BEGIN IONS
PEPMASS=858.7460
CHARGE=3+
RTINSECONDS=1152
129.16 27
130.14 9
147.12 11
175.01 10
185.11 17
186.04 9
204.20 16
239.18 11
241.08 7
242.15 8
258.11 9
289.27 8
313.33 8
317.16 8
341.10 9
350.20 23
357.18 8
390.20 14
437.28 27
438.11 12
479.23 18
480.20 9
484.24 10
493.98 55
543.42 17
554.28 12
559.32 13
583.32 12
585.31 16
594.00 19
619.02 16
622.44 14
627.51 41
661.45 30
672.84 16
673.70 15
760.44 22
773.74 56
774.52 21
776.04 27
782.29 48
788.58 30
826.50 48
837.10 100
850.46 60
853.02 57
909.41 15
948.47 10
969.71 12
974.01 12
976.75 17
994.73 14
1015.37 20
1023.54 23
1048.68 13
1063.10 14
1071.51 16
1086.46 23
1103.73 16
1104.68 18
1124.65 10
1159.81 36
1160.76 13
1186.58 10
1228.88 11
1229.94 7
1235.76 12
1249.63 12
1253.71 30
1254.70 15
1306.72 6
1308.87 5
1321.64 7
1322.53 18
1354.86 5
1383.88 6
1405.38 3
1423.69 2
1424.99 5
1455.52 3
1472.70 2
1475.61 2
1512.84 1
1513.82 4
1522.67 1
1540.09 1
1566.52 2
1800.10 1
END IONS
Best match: VLHEAEGHIVTC(diox)ETNTGEVYRGK (prob. 0.90)
Molecular formula: C108H172N32O39S | Cleavages seen: 14 of 22 | Protein: Small nuclear ribonucleoprotein Sm D3 (Snrpd3, P62320) | Location: 9-31 | Taxon: Mus musculus | Observed mass: 2573.216 Da | Order not fixed by the main ion series: V1-H3, A5-E6, G7-H8, T16-E18, V19-R21
Ion assignments: 129.16 = y1-H2O | 147.12 = y1 | 185.11 = a2 | 204.20 = y2 | 350.20 = b3 | 437.28 = b8^2+ | 479.23 = b4 | 493.98 = b9^2+ | 543.42 = b10^2+ | 594.00 = b11^2+ | 622.44 = y5 | 627.51 = y11^2+ | 661.45 = b12^2+ | 782.29 = y21-H2O^3+ | 853.02 = parent-H2O^3+ | 909.41 = y8 | 948.47 = y17^2+ | 976.75 = b18^2+ | 1023.54 = y9 | 1048.68 = y19^2+ | 1124.65 = y10 | 1186.58 = b11 | 1253.71 = y11 | 1254.70 = y11 iso1 | 1321.64 = b12 | 1472.70 = y13-NH3

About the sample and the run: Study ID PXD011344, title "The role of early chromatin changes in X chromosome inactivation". In terms of species, the sample is from Mus musculus. Experimental condition: strain: TX1072 female embryonic stem cell line or derived clone; material: embryonic stem cell nuclear extract; extract: anti-FLAG immunoprecipitation, on-bead digest. The protease used was trypsin. Instrument: Orbitrap Fusion (fragmentation by HCD). Fragment masses are of low resolution, good to about 0.5 m/z.